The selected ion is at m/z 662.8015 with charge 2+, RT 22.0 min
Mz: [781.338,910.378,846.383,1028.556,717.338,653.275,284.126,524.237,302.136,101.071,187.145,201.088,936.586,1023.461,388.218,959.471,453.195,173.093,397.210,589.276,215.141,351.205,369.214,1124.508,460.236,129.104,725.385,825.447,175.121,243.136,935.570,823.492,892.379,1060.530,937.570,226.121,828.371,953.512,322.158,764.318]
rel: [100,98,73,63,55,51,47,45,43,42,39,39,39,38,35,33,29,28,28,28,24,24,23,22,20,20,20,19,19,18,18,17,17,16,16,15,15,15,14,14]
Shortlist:
1. EATLEQEAMM[Oxidation]R - high
2. EATLEQEAM[Oxidation]MR - very low
Same sequence; the site is what is uncertain.
Modifications: oxidation on M10
Elemental formula: C52H89N15O21S2
Theoretical neutral mass: 1323.5799 Da
Share of listed intensity explained: 73%
Bond coverage: 9 of 10
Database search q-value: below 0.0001
Protein match: Lon protease (lon, A0A4P6HPL7)
Position in protein: 152-162
Peak annotations, taking the likeliest candidate:
- 175.121: y1
- 322.158: y2
- 453.195: y3
- 524.237: y4
- 653.275: y5
- 781.338: y6
- 910.378: y7
- 1023.461: y8
- 1124.508: y9
- 201.088: b2
- 302.136: b3
- 460.236: y4-CH4SO
- 717.338: y6-CH4SO
- 764.318: y6-NH3
- 846.383: y7-CH4SO
- 892.379: y7-H2O
- 959.471: y8-CH4SO
- 589.276: y10-H2O++
- 284.126: b3-H2O
- 397.210: b4-H2O
- 173.093: a2
- 187.145: int(TL-CO)
- 215.141: int(TL)
- 243.136: int(LE)
- 101.071: imm(Q)

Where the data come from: Sample conditions: material: cells; genotype: wild type; treatment: electron donor: methanol; dose: 20 mM; medium: sulfate basal medium with cobalt and vitamin B12; time: mid-exponential phase. The peptides come from proteins digested with trypsin. Fragmentation by HCD; spectra measured on Orbitrap Exploris 480.